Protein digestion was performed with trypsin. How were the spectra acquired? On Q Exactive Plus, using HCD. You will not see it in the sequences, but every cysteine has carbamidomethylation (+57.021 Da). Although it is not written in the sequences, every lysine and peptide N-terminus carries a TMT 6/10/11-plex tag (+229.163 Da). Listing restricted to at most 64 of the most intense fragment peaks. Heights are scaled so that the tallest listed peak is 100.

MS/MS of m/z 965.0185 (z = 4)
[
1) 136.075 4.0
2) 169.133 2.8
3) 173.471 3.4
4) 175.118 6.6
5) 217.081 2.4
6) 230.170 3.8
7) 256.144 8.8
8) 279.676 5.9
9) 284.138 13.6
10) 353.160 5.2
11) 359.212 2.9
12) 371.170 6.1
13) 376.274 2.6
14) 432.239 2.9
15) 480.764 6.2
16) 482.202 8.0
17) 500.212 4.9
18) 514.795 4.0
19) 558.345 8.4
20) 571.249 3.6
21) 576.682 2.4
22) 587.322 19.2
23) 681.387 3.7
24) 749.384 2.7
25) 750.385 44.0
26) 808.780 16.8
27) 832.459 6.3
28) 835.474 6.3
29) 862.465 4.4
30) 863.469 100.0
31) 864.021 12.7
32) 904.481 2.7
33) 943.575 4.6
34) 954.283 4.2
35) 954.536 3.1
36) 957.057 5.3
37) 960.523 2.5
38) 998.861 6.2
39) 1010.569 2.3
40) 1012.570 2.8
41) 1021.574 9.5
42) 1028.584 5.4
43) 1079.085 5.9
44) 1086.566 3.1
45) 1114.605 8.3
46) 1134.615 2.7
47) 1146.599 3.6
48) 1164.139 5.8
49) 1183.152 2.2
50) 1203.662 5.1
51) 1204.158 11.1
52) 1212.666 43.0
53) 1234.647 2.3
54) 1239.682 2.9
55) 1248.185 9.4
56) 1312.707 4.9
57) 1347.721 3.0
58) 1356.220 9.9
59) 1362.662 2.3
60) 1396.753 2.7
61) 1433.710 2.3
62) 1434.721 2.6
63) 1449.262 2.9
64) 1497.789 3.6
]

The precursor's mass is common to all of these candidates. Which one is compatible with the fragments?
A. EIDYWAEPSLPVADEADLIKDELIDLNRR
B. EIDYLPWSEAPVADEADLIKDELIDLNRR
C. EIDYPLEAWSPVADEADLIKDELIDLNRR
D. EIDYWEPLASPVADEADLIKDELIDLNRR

EIDYLPWSEAPVADEADLIKDELIDLNRR, choice B. For the b and y ions, the match counts are 19 for A, 29 for B, 20 for C and 19 for D.

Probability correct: 0.90
Fragment annotation:
175.118  y_1
558.345  y_4
279.676  y_4 2+
1028.584  y_8
514.795  y_8 2+
864.021  y_12 2+
957.057  y_14 2+
1021.574  y_15 2+
681.387  y_15 3+
1079.085  y_16 2+
1114.605  y_17 2+
1164.139  y_18 2+
1212.666  y_19 2+
808.780  y_19 3+
1248.185  y_20 2+
832.459  y_20 3+
1312.707  y_21 2+
1356.220  y_22 2+
904.481  y_22 3+
1449.262  y_23 2+
1497.789  y_24 2+
998.861  y_24 3+
359.212  b_1
587.322  b_3
750.385  b_4
863.469  b_5
960.523  b_6
1146.599  b_7
1433.710  b_10
1010.569  y_8-H2O
1012.570  y_15-H2O 2+
1203.662  y_19-H2O 2+
1204.158  y_19-NH3 2+
1239.682  y_20-NH3 2+
835.474  a_5
217.081  int SE
256.144  int PW-CO
284.138  int PW
353.160  int PWS-H2O
371.170  int PWS
500.212  int PWSE
571.249  int PWSEA
136.075  imm. Y
230.170  intact tag
1434.721  b_10 iso1